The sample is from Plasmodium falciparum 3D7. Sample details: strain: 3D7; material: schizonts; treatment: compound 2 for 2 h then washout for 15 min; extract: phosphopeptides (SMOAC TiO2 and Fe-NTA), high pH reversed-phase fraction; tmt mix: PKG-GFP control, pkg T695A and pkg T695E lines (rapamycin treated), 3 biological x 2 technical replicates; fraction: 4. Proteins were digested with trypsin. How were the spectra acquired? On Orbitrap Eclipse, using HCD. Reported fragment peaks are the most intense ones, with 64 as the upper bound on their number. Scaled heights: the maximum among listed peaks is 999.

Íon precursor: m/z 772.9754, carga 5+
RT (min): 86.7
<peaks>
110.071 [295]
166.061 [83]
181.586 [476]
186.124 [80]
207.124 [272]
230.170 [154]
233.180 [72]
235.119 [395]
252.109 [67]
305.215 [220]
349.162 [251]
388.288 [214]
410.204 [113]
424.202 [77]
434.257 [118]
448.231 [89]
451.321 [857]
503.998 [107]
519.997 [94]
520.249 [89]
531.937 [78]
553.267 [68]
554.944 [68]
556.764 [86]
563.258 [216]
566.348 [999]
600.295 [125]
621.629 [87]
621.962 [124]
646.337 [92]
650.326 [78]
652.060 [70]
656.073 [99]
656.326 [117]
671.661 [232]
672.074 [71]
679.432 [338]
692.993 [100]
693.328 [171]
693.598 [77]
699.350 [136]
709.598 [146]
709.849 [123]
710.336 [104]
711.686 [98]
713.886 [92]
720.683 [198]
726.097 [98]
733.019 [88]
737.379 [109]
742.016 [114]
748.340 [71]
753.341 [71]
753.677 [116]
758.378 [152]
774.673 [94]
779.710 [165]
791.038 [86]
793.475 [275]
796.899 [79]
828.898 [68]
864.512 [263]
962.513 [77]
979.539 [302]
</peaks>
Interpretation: [+304.2071]-EM[+15.9949]EHM[+15.9949]DK[+304.2071]DS[+79.9663]HVDFIPHNVDANLDK[+304.2071] (very high, 99%)
Modifications: a TMTpro tag on the N-terminus, oxidation on M2, oxidation on M5, a TMTpro tag on K7, phosphorylation on S9 and a TMTpro tag on K24 | Chemical formula: C144[13C]21H258N37[15N]6O56PS2 | Theoretical neutral mass: 3859.8368 Da | Matched intensity: 46% | Cleavages seen: 12 of 23 | Source protein: Uncharacterized protein (PF3D7_1237900, Q8I544) | Organism: Plasmodium falciparum | Neutral mass: 3859.841 Da
Assigned peaks: 451.321 is y1, 566.348 is y2, 679.432 is y3, 793.475 is y4, 864.512 is y5, 979.539 is y6, 713.886 is y10²⁺, 434.257 is b1, 710.336 is b3, 424.202 is b4²⁺, 828.898 is b8²⁺, 774.673 is b13³⁺, 962.513 is y6-NH3, 646.337 is b3-CH4SO, 349.162 is internal PHN, 448.231 is internal PHNV, 563.258 is internal PHNVD, 110.071 is H immonium, 305.215 is intact tag